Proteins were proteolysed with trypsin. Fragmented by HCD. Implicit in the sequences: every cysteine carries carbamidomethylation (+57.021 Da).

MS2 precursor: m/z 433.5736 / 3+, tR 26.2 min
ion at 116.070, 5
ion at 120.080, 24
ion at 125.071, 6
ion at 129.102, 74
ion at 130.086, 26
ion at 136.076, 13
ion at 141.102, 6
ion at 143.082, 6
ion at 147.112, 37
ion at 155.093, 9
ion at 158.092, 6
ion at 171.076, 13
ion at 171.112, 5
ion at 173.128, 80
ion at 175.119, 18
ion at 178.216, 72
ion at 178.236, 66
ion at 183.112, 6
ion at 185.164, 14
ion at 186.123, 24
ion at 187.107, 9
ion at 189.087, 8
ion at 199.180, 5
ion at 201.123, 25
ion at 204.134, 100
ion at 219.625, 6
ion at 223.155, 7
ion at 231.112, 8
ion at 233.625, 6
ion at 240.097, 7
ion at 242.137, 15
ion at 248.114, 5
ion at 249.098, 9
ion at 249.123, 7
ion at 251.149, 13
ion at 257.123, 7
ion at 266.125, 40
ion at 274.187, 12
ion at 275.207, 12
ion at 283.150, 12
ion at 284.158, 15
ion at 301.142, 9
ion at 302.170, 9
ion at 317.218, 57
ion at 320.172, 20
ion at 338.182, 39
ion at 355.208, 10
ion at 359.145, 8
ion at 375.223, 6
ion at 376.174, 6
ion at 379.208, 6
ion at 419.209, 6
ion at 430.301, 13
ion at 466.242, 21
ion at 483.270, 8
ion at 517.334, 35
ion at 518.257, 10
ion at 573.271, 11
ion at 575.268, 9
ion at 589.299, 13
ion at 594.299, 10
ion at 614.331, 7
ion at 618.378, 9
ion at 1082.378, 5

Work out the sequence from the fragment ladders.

Precursor m/z 433.5736 at 3+ works out to 1297.699 Da neutral mass.

y ions: C-terminus first, starting mass water plus a proton (19.018):
y1 147.112: +128.094 = K
y2 204.134: +57.022 = G
y3 317.218: +113.084 = L/I
y4 430.301: +113.083 = L/I
y5 517.334: +87.033 = S
y6 618.378: +101.044 = T
The last y ion falls 680.33 short of MH+, which corresponds to an open gap

Here is the b series, read from the N-terminus and starting from a proton (1.007):
b2 201.123: +200.116 = maybe L/I + S, or T + V; order not shown
b3 338.182: +137.059 = H
b4 466.242: +128.060 = Q
b5 594.299: +128.057 = Q

Between the cleavages of b 594.299 and y 618.378, by the precursor mass: 87.04 = S

What the steps support is {200.116}HQQSTSLLGK; they leave the rest open. Any L could be I.

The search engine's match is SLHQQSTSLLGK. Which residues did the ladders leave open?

The gap of 200.116 is SL, calculated 200.116.
The peptide's calculated mass is 1297.699 Da.

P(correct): 99%
Peak annotations:
| m/z | ion |
|---|---|
| 129.102 | y1-H2O+ |
| 130.086 | y1-NH3+ |
| 147.112 | y1+ |
| 171.076 | int ST-H2O |
| 171.112 | int LG |
| 173.128 | a2+ |
| 183.112 | b2-H2O+ |
| 186.123 | y2-H2O+ |
| 187.107 | y2-NH3+ |
| 189.087 | int ST |
| 201.123 | b2+ |
| 204.134 | y2+ |
| 223.155 | int LH-CO |
| 233.625 | b4++ |
| 251.149 | int LH |
| 257.123 | int QQ |
| 266.125 | int HQ |
| 284.158 | int TSL-H2O |
| 302.170 | int TSL |
| 317.218 | y3+ |
| 320.172 | b3-H2O+ |
| 338.182 | b3+ |
| 379.208 | int LHQ |
| 430.301 | y4+ |
| 466.242 | b4+ |
| 517.334 | y5+ |
| 594.299 | b5+ |
| 618.378 | y6+ |